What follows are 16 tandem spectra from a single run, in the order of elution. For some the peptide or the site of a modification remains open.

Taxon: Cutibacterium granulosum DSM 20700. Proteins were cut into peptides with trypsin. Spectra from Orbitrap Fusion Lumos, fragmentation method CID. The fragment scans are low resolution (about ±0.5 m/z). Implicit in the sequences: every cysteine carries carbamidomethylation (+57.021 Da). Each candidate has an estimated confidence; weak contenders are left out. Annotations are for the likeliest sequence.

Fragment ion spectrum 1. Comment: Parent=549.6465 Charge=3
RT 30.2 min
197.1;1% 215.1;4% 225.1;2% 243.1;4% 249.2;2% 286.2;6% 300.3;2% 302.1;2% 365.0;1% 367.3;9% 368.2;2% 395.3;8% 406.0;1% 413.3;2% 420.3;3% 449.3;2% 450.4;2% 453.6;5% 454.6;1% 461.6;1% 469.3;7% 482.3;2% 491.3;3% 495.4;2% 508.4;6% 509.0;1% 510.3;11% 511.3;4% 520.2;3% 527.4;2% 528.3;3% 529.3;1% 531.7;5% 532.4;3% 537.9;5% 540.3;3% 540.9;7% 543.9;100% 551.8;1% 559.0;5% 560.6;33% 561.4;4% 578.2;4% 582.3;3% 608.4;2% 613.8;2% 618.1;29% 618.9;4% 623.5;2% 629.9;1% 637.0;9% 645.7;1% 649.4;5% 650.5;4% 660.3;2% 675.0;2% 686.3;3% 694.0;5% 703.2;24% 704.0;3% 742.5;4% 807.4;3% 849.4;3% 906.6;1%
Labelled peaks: 560.6 is y10²⁺ | 618.1 is y11²⁺ +D | 703.2 is y13²⁺ +GL | 243.1 is b2 +EL | 528.3 is b5 +GLD | 395.3 is b4-H2O | 215.1 is a2 | 510.3 is b5-H2O or y5-NH3 | 543.9 is p-H2O³⁺
Likeliest peptide: ELGLDPTTHRPIVAK
Estimated probability: 80%
Alternatives: none found
Measured neutral mass: 1645.918 Da

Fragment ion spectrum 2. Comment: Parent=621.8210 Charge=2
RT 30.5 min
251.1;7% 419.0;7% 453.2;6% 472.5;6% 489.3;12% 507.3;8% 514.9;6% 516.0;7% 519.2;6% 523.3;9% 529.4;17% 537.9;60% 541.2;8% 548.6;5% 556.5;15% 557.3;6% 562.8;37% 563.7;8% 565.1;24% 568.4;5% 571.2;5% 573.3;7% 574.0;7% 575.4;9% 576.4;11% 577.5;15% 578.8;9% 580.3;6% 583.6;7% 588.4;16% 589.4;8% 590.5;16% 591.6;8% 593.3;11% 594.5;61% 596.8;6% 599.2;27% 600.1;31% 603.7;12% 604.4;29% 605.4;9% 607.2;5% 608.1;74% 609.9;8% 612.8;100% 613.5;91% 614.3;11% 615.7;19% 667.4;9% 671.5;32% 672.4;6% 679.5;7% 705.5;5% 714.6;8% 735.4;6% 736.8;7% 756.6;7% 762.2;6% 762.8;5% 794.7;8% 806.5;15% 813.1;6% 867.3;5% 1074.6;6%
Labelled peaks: no assignments
Likeliest peptide: no peptide assigned
Measured neutral mass: 1241.627 Da

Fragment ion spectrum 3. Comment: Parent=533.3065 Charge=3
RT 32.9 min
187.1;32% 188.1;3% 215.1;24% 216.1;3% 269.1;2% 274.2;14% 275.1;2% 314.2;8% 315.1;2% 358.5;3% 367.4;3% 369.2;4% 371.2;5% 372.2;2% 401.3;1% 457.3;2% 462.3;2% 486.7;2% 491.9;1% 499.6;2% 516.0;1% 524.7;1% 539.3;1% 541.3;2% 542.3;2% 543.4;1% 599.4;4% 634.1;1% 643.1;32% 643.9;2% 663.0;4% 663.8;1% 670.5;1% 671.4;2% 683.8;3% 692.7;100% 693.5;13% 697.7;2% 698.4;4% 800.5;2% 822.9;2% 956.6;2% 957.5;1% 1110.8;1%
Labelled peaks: 274.2 is y2 +VR | 643.1 is y11²⁺ | 692.7 is y12²⁺ +V | 215.1 is b2 +DV | 314.2 is b3 +V | 663.0 is b12²⁺ | 369.2 is b7-H2O²⁺ | 187.1 is a2
Likeliest peptide: DVVVEVNGKRVEVR
Estimated probability: 75%
Alternatives: none found
Measured neutral mass: 1596.898 Da

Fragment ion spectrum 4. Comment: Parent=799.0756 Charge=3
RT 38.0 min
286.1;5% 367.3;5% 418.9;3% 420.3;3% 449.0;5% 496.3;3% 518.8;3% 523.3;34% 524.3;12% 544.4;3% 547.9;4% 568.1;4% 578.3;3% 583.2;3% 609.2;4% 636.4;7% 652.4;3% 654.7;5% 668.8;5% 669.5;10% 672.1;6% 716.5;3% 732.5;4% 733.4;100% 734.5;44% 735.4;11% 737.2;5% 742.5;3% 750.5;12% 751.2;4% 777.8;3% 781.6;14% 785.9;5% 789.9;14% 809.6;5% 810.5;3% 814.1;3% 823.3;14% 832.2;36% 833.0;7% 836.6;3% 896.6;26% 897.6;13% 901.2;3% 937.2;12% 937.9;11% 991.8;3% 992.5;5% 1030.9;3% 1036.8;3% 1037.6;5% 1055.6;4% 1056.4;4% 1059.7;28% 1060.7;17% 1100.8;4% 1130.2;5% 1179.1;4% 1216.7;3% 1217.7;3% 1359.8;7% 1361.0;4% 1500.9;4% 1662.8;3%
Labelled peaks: 496.3 is y4 | 583.2 is y5 +S | 1059.7 is y11 | 832.2 is y17²⁺ | 1055.6 is y21²⁺ | 286.1 is b3 +ALT | 732.5 is b7 | 781.6 is b16²⁺
Likeliest peptide: ALTHTHAAGAEYLGAPPPGSPSHR
Estimated probability: 75%
Alternatives: none found
Measured neutral mass: 2394.205 Da

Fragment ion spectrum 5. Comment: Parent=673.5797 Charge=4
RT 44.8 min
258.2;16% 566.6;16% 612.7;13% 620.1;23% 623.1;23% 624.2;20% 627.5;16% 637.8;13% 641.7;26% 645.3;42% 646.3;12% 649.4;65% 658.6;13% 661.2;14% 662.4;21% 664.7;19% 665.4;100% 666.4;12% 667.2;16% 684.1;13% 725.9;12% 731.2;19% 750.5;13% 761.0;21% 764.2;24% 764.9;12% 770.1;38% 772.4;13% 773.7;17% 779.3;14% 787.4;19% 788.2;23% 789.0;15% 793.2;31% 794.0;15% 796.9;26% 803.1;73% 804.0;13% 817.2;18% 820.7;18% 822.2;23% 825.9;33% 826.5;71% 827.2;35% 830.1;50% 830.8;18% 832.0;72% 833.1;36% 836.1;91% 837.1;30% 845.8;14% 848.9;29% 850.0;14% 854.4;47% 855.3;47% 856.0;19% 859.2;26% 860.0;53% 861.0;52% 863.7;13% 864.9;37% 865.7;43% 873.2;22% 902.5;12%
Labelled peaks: no assignments
Likeliest peptide: none found
Measured neutral mass: 2690.290 Da

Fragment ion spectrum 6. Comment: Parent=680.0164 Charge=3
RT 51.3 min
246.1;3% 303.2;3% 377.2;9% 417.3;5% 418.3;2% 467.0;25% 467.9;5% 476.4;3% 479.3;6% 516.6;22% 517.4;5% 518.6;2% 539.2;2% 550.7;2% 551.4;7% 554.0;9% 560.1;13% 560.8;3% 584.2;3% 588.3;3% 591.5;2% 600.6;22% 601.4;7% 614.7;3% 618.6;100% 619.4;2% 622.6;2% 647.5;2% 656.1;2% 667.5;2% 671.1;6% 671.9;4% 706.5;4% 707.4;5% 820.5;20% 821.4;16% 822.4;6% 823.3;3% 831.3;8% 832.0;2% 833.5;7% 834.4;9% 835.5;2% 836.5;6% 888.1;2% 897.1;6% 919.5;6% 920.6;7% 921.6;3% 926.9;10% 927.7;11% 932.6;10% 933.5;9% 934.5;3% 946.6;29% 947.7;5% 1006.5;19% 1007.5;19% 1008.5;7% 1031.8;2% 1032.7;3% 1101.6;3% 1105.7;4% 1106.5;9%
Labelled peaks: 377.2 is y3 +MVK | 476.4 is y4 +V | 591.5 is y5 +D | 706.5 is y6 +D | 820.5 is y7 +N | 919.5 is y8 +V | 1006.5 is y9 +S | 1105.7 is y10 +V | 836.5 is y15²⁺ | 479.3 is b4 | 833.5 is b7 +PEQ | 417.3 is b7²⁺ | 932.6 is b8 +V | 467.0 is b8²⁺ | 516.6 is b9²⁺ +V | 560.1 is b10²⁺ +S | 831.3 is b15²⁺ | 1101.6 is b10-NH3 | 600.6 is b11-H2O²⁺
Likeliest peptide: HVEIPEQVVSVNDDVMVK with an M+1 precursor
Estimated probability: 90%
Alternatives: none found
Bond coverage: 11 of 17 | Measured neutral mass: 2037.027 Da (M+1 peak)

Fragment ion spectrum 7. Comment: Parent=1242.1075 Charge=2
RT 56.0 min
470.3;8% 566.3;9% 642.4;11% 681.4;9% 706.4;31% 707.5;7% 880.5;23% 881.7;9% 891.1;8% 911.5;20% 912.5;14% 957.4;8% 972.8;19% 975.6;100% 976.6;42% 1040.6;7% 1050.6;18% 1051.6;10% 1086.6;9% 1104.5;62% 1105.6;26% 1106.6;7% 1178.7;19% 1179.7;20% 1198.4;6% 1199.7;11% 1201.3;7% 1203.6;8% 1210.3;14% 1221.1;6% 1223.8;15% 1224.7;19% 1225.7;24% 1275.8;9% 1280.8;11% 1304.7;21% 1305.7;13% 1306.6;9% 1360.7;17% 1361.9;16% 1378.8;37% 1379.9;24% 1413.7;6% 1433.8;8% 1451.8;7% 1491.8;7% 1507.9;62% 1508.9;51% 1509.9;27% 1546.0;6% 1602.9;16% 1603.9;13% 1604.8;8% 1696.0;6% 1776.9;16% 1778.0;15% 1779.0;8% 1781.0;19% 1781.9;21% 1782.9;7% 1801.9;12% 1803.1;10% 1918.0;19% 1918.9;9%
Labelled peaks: no assignments
Likeliest peptide: no confident match
Measured neutral mass: 2482.200 Da

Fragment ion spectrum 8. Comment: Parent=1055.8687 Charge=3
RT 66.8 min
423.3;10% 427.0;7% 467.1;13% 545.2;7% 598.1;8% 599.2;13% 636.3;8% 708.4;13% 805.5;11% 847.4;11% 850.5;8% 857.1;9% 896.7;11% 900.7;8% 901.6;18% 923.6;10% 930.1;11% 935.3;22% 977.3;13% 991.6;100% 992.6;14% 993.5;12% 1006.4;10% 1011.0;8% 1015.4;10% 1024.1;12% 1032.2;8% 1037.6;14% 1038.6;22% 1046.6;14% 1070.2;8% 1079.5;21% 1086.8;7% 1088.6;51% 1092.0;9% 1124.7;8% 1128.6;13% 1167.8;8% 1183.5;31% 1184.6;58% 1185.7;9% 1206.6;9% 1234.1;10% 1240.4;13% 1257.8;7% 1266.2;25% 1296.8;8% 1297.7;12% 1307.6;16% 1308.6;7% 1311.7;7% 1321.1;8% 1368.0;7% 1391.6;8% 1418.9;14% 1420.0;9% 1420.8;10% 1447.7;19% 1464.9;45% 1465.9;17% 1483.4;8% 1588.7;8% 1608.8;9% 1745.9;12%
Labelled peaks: 708.4 is y6 | 991.6 is y9 +PAD | 1206.6 is y11 +SQ | 1307.6 is y12 +T | 1266.2 is y23²⁺ | 930.1 is b16²⁺ | 1024.1 is b18²⁺ +TS | 992.6 is y9 13C | 1308.6 is y12 13C
Likeliest peptide: YPNFLPITHPHLAEVETSQPADMFAAIR
Estimated probability: 90%
Alternatives: none found
Error: +2.8 ppm | Bond coverage: 6 of 27 | Measured neutral mass: 3164.584 Da

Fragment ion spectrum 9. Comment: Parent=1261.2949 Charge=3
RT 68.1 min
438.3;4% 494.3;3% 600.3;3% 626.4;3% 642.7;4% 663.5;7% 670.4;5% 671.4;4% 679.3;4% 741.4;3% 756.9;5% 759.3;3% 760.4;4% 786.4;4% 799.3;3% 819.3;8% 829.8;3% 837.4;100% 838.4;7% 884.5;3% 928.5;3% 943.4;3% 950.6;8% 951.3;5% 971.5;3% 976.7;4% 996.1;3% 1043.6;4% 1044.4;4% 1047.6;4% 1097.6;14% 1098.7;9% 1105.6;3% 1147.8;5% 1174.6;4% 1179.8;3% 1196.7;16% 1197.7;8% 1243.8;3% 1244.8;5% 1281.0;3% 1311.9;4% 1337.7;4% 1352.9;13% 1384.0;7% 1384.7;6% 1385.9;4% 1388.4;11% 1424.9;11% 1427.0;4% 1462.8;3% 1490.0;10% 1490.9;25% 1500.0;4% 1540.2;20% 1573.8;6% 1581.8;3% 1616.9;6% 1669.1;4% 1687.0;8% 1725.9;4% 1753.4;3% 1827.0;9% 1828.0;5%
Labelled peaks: no assignments
Likeliest peptide: none found
Measured neutral mass: 3780.863 Da

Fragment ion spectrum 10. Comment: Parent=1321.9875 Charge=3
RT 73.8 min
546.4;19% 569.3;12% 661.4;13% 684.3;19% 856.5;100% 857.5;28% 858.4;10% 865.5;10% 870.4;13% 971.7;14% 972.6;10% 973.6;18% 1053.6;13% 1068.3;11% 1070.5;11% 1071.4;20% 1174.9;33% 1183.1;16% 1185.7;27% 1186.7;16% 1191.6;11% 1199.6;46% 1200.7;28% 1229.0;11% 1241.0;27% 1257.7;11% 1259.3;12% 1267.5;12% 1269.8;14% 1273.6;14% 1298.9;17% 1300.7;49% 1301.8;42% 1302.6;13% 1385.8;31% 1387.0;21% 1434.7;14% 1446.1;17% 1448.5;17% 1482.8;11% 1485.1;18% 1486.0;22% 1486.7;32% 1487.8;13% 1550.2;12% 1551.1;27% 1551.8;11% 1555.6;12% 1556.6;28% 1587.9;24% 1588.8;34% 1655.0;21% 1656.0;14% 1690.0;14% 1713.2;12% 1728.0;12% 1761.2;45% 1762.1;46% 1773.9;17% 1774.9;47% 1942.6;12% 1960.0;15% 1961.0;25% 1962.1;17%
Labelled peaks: 856.5 is y7 | 971.7 is y8 +D | 1185.7 is y10 +DV | 1298.9 is y11 +L | 1385.8 is y12 +S | 1485.1 is y13 +V | 1655.0 is y15 +AV | 1053.6 is b9 | 1241.0 is b22²⁺ | 857.5 is y7 13C | 972.6 is y8 13C | 1186.7 is y10 13C | 1387.0 is y12 13C | 1656.0 is y15 13C
Likeliest peptide: NMHQVQSLDEYLTEHGQALDAVVSLDVDPQLLTER
Estimated probability: 90%
Alternatives: none found
Error: +2.2 ppm | Bond coverage: 8 of 34 | Measured neutral mass: 3962.941 Da

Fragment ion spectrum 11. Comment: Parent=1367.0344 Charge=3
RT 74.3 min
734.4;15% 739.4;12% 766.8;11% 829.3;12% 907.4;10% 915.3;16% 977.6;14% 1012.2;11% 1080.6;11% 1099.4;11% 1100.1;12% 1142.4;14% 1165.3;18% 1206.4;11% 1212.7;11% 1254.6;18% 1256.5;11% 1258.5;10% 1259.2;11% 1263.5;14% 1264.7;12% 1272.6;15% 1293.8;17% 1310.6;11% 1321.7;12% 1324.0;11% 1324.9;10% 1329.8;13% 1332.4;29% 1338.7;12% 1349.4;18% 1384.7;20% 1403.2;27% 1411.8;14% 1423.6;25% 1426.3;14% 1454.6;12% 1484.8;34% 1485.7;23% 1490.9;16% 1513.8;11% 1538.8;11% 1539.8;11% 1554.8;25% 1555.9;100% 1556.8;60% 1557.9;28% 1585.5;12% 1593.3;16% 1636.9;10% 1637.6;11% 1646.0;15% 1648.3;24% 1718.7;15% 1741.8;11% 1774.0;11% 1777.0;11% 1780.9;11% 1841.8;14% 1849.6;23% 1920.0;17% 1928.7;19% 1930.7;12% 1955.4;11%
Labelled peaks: no assignments
Likeliest peptide: no reliable match
Measured neutral mass: 4098.081 Da

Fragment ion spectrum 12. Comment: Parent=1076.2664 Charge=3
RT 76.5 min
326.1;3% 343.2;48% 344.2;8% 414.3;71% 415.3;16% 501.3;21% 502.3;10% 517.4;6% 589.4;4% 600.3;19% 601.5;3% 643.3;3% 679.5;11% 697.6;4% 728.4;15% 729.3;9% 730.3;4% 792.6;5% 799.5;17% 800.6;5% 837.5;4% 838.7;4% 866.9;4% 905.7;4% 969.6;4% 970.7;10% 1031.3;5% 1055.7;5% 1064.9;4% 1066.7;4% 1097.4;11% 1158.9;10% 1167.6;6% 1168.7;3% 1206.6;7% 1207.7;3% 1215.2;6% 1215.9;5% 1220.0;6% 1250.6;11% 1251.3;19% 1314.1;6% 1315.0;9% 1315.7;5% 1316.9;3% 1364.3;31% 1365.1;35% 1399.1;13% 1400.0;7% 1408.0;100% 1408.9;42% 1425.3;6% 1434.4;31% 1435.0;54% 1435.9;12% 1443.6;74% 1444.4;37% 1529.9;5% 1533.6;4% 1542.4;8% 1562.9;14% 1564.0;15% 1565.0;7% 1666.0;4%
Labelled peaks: 343.2 is y3 +PAR | 414.3 is y4 +A | 501.3 is y5 +S | 600.3 is y6 +V | 728.4 is y7 +Q | 799.5 is y8 +A | 969.6 is y10 +GL | 1097.4 is y11 +Q | 1066.7 is b12 | 1167.6 is b13 +T | 1562.9 is b17 | 1250.6 is b26²⁺ | 326.1 is y3-NH3 | 1206.6 is b14-H2O | 415.3 is y4 13C | 601.5 is y6 13C | 729.3 is y7 13C | 800.6 is y8 13C | 1168.7 is b13 13C | 1564.0 is b17 13C
Likeliest peptide: NAALAVAAAEALTGPLKPDIIEQGLAQVSAPAR
Estimated probability: 90%
Alternatives: none found
Error: +1.6 ppm | Bond coverage: 11 of 32 | Measured neutral mass: 3225.777 Da

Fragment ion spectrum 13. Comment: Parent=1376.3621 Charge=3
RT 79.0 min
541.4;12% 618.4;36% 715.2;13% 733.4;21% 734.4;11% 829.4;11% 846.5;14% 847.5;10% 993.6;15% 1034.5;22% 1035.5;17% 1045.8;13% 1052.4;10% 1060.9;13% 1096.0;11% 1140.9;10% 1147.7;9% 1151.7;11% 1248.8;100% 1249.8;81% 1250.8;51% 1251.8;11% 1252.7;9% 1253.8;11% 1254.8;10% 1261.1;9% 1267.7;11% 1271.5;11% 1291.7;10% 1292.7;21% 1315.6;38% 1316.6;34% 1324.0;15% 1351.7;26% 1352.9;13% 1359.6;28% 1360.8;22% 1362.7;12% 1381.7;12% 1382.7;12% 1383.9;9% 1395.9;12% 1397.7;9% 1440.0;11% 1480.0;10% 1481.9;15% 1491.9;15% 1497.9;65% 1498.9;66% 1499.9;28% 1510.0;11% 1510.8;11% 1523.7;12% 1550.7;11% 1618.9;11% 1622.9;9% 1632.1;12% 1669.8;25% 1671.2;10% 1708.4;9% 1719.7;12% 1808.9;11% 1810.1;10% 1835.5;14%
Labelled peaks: no assignments
Likeliest peptide: unassigned
Measured neutral mass: 4126.064 Da

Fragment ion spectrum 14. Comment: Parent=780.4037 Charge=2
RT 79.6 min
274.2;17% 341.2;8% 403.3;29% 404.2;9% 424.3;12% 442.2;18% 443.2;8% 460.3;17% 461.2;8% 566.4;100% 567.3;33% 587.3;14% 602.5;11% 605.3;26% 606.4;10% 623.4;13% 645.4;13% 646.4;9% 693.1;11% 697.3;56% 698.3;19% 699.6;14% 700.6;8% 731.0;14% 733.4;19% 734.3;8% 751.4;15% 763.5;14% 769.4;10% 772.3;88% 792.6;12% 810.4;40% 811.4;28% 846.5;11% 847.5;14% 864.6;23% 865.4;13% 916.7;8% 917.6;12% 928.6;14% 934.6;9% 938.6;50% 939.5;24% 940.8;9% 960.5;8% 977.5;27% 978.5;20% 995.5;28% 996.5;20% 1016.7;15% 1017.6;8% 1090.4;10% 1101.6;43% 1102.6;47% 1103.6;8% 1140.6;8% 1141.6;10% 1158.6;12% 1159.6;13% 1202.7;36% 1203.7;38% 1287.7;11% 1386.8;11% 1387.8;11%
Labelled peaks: 772.3 is y7 | 602.5 is b5 | 1102.6 is b10 | 1103.6 is b10 13C
Likeliest peptide: RSCPTEGQVSLGIR
Estimated probability: 50%
Alternatives: none found
Measured neutral mass: 1558.793 Da

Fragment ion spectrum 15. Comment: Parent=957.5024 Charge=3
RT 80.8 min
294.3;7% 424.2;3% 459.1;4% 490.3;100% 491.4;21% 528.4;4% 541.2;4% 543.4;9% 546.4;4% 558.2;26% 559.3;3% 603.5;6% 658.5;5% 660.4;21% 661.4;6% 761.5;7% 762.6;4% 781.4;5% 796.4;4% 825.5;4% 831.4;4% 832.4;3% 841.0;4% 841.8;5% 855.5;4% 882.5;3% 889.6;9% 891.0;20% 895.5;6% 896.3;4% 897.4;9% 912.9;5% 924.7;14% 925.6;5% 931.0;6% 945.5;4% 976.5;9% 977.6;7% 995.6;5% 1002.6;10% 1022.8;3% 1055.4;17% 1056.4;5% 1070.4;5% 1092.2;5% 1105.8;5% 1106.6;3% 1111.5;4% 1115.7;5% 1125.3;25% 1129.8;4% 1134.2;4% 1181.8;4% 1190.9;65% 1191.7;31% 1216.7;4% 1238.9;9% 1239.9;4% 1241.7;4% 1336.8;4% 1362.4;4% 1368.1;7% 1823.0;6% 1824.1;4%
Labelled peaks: no assignments
Likeliest peptide: no peptide assigned
Measured neutral mass: 2869.485 Da

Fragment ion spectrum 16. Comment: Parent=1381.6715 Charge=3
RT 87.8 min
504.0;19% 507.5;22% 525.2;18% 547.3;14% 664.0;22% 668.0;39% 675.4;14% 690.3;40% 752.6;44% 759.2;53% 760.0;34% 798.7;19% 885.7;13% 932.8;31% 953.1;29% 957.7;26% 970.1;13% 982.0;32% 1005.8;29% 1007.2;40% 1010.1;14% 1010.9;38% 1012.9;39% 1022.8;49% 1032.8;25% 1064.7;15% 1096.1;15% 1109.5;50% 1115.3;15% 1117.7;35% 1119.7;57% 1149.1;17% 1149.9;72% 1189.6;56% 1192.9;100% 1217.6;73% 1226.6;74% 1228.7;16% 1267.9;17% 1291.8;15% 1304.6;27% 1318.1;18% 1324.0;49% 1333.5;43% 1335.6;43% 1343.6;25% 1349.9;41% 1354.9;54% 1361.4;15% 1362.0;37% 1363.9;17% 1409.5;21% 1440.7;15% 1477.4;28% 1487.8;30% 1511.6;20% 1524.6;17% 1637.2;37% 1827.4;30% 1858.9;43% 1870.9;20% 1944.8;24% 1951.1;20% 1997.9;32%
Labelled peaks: no assignments
Likeliest peptide: no confident match
Measured neutral mass: 4141.993 Da